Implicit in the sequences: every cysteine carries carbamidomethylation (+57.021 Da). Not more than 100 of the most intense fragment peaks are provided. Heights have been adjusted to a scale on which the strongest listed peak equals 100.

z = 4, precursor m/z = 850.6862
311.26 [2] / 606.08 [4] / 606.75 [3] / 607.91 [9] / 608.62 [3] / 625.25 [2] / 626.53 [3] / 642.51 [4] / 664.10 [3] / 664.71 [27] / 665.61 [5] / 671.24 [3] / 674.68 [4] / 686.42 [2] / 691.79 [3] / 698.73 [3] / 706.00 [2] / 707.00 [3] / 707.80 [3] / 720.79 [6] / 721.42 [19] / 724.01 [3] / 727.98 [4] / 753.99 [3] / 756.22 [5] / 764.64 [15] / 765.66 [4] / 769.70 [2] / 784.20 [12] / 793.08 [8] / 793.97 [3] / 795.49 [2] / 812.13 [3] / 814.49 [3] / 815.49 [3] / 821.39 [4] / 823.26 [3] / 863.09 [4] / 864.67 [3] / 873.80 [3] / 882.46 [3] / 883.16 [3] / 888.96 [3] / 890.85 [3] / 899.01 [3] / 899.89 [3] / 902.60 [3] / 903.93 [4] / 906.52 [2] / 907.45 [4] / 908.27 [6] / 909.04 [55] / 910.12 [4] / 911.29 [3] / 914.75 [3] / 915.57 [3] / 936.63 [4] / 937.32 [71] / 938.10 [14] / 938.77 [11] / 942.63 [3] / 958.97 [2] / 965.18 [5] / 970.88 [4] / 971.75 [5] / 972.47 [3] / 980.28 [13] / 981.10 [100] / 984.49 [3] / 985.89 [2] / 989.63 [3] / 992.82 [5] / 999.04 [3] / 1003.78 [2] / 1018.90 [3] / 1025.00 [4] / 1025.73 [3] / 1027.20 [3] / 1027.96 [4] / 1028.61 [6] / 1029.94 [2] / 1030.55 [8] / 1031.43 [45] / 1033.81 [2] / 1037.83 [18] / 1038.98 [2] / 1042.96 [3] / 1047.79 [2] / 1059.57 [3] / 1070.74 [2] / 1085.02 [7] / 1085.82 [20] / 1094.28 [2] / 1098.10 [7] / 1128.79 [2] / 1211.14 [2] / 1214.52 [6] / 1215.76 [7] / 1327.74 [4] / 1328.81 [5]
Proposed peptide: DAYLIHWPFALLSGPEELPRNEKGELIYE
How sure: firm, 99%
Formula: C159H235N37O46; Calculated monoisotopic mass: 3398.7187 Da
Ion assignments: 311.26 (y2); 937.32 (y16^2); 1214.52 (b10); 607.91 (b10^2); 1327.74 (b11); 664.71 (b11^2); 764.64 (b13^2); 1030.55 (b27^3); 784.20 (b14-18^2)

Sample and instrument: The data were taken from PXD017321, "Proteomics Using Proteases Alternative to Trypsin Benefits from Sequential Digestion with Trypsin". The sample was sourced from Schizosaccharomyces pombe OY26. Sample details: strain: oy26; material: whole cell lysate; extract: in-gel digest with AspN. The digesting enzyme was Asp-N. Tandem mass spectra were obtained on LTQ Orbitrap Elite by means of CID fragmentation. Low-resolution MS/MS; allow 0.5 m/z on fragment masses.